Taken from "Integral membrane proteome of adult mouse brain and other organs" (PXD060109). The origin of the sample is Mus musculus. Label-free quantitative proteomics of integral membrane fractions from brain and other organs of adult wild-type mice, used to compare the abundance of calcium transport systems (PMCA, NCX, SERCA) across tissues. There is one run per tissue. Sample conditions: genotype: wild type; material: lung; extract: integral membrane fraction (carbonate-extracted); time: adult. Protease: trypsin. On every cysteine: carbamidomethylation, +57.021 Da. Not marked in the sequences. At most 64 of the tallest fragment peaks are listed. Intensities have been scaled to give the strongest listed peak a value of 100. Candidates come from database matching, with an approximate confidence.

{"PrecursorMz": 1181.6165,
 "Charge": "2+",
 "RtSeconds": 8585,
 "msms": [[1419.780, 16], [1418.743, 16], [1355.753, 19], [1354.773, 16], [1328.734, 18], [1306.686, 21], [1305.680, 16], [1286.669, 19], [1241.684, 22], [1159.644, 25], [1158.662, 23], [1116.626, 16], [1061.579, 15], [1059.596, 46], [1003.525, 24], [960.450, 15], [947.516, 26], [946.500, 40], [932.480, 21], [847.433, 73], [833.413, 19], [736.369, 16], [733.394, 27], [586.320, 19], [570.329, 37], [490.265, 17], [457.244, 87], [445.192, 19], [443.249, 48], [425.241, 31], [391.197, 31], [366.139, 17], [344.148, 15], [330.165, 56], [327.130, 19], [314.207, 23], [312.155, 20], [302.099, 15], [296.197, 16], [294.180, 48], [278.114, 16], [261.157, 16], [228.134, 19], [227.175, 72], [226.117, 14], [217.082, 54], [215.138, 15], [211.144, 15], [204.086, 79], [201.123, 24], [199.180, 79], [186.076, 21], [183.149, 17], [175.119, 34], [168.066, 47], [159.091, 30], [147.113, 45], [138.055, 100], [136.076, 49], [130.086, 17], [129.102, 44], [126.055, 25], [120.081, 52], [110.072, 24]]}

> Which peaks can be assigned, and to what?
y1+ at 147.113; y2+ at 294.180; y3+ at 457.244; y4+ at 570.329; y5+ at 733.394; y6+ at 847.433; y7+ at 946.500; y9+ at 1158.662; y10+ at 1305.680; b2+ at 227.175; b3+ at 314.207; b4+ at 443.249; y1-H2O+ at 129.102; y1-NH3+ at 130.086; y10-CH4SO+ at 1241.684; y11-CH4SO+ at 1354.773; b3-H2O+ at 296.197; b4-H2O+ at 425.241; a2+ at 199.180; int. IS at 201.123; int. TL at 215.138; int. SE at 217.082; int. NY at 278.114; int. ISE-H2O at 312.155; int. ISE at 330.165; int. NYI at 391.197; int. SELD at 445.192; int. LVNY at 490.265; imm. F at 120.081; imm. Y at 136.076; y10+ 13C at 1306.686

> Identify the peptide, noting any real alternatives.
LISELDDGTLM[Oxidation]VLVNYIYFK (very strong, 99%)

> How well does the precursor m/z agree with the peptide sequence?
The mass error is +0.3 ppm, as the calculated m/z is 1181.6162.

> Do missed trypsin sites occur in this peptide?
None.

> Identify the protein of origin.
Serine (or cysteine) peptidase inhibitor, clade A, member 3K (Serpina3k, A0A0R4J0I1), residues 194 to 213.

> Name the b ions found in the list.
b2, b3 and b4.